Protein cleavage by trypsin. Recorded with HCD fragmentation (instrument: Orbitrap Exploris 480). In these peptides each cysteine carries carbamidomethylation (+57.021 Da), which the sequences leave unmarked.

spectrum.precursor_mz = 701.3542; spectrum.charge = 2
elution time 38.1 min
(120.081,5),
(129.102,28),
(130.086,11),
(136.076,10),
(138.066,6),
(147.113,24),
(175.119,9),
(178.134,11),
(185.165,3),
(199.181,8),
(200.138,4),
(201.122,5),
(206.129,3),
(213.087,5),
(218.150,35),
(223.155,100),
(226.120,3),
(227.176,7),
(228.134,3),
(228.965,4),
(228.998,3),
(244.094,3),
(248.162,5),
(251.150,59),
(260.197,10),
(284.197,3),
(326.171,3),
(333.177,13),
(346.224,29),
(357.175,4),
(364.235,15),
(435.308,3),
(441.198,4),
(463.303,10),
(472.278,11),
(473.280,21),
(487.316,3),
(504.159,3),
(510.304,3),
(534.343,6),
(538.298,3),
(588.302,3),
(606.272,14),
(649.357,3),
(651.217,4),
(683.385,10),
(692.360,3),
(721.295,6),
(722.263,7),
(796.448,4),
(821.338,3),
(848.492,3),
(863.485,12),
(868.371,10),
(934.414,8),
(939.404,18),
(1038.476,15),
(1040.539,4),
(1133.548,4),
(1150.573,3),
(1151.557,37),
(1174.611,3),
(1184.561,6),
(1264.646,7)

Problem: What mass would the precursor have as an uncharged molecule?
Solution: Using (m/z − 1.00728) × 2, the mass is 1400.694 Da.

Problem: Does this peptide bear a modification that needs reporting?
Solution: Yes (deamidation on N11).

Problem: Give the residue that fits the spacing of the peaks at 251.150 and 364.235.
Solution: Gap of 113.085 observed, consistent with residue mass 113.084 for leucine or isoleucine (L/I).

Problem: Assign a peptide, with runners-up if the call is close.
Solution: HILVAFDGSEN(deam)AK [confident]

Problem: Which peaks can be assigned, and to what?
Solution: 120.081 -> imm. F, 129.102 -> y1-H2O, 130.086 -> y1-NH3, 147.113 -> y1, 199.181 -> int IL-CO, 200.138 -> y2-H2O, 201.122 -> y2-NH3, 218.150 -> y2, 223.155 -> a2, 227.176 -> int IL, 251.150 -> b2, 284.197 -> int LVA, 333.177 -> y3, 346.224 -> b3-H2O, 364.235 -> b3, 435.308 -> a4, 463.303 -> b4, 534.343 -> b5, 606.272 -> y6, 721.295 -> y7, 868.371 -> y8, 939.404 -> y9, 1038.476 -> y10, 1133.548 -> y11-H2O, 1151.557 -> y11, 1184.561 -> b11, 1264.646 -> y12

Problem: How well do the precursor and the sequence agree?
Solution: m/z calculated: 701.3541. Resulting error: +0.2 ppm.

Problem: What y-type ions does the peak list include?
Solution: y1, y2, y3, y6, y7, y8, y9, y10, y11 and y12.

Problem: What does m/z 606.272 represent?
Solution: At m/z 606.272 the ion is y6, which denotes the last 6 residues (GSENAK), charge 1+.